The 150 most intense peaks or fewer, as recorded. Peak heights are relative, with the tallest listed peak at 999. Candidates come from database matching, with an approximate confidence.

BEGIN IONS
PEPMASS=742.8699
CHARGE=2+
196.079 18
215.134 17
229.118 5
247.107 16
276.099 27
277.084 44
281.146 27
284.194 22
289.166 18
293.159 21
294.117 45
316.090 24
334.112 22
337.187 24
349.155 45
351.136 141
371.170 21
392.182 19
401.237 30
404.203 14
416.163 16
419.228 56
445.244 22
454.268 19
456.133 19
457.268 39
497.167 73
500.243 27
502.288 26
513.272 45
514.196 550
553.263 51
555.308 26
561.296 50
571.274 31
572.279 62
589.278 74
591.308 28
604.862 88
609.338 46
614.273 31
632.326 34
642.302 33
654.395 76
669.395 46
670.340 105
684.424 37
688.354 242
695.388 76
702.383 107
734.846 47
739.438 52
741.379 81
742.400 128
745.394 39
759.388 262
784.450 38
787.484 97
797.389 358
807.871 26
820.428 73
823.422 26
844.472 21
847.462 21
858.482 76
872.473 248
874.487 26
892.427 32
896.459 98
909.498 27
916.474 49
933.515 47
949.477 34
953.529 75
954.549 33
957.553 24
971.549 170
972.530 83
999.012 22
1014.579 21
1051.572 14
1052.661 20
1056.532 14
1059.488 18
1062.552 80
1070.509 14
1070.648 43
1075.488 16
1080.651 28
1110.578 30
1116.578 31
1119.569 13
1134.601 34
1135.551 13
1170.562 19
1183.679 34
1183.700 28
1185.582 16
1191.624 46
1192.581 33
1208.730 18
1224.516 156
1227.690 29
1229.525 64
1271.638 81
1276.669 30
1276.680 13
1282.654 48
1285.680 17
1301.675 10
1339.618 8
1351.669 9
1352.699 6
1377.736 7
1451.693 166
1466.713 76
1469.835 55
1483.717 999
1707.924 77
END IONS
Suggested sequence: DATSK(+86.04)VALVYGQM(+15.99) (90%)
Modifications: hydroxyisobutyrylation on K5 and oxidation on M13 | Molecular formula: C64H105N15O23S | Precursor mass error: +1.6 ppm | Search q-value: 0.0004 | Protein match: ATP synthase F(1) complex catalytic subunit beta, mitochondrial (Atp5f1b, P56480) | Taxon: Mus musculus | Residues whose order the peaks leave open: D1-S4, Q12-M13
Ion assignments: y4 = 514.20 | y7 = 797.39 | b7 = 759.39 | b8 = 872.47 | b6 = 688.35 | b9 = 971.55 | y3 = 351.14 | b6-18 = 670.34 | y8 = 896.46 | b9-18 = 953.53 | b5 = 589.28 | y4-17 = 497.17 | b11 = 1191.62 | y2 = 294.12 | y2-17 = 277.08 | b10 = 1134.60 | b10-18 = 1116.58 | b5-18 = 571.27 | int(SK(+86.04)V) = 401.24 | y9 = 1110.58 | int(TSK(+86.04)V) = 502.29 | y3-17 = 334.11 | a8 = 844.47 | b12-18 = 1301.68 | y12-18 = 1351.67 | y12-17 = 1352.70

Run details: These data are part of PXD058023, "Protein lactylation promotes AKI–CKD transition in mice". The sample comes from Mus musculus. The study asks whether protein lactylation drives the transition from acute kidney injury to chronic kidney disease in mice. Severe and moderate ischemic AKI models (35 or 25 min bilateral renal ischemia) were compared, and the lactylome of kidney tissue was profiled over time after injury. The proteins had been digested by trypsin. Instrument: timsTOF Pro. Note that fragments of known charge are reported as if singly charged.